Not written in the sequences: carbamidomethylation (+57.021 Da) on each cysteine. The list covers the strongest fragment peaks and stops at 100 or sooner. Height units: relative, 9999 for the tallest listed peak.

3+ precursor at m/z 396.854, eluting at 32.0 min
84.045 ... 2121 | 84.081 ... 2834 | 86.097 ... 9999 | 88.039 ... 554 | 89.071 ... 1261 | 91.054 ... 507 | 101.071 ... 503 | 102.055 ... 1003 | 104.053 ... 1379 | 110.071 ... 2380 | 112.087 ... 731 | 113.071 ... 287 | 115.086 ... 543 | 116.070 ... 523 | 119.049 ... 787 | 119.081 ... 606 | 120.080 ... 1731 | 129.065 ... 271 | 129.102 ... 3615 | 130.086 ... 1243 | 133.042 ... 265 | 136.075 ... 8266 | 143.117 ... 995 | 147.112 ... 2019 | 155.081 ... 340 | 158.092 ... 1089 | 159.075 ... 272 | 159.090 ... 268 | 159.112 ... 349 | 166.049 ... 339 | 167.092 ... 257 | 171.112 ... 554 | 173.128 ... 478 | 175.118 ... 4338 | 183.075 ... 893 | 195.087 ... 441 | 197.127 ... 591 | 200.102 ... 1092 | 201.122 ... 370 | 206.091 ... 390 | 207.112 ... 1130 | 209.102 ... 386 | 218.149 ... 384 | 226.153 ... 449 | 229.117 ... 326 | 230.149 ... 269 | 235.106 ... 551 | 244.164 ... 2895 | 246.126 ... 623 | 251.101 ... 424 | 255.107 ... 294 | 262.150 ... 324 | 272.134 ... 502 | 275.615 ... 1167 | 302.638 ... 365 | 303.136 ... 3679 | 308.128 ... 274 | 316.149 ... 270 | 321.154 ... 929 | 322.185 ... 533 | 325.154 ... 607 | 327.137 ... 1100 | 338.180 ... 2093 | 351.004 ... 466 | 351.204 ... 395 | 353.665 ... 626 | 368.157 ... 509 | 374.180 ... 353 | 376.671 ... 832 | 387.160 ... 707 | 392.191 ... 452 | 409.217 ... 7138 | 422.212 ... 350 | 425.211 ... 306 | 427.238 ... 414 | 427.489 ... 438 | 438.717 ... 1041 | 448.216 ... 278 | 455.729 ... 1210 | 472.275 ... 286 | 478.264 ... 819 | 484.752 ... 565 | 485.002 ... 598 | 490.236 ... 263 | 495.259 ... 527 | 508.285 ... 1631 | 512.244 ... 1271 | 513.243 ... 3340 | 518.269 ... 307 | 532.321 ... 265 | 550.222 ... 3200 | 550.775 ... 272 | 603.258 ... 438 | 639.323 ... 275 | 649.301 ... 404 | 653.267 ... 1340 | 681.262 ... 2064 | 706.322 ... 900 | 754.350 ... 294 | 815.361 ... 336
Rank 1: YDRDMVAYR (high, 99%)
Theoretical neutral mass: 1187.5393 Da | Bond coverage: 8 of 8 | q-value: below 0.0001 | From protein: High mobility group protein B2 (hmgb2b, A0A671UKL0)
Peak identities:
* 175.118 = y1
* 338.180 = y2
* 409.217 = y3
* 508.285 = y4
* 639.323 = y5
* 754.350 = y6
* 455.729 = y7 2+
* 513.243 = y8 2+
* 550.222 = b4
* 275.615 = b4 2+
* 681.262 = b5
* 158.092 = y1-NH3
* 321.154 = y2-NH3
* 392.191 = y3-NH3
* 251.101 = a2
* 653.267 = a5
* 387.160 = internal DRD
* 88.039 = imm D
* 104.053 = imm M
* 112.087 = imm R-NH3
* 136.075 = imm Y

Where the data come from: Biological source: Sparus aurata. Digestion: trypsin. The experiment used Q Exactive as its mass spectrometer.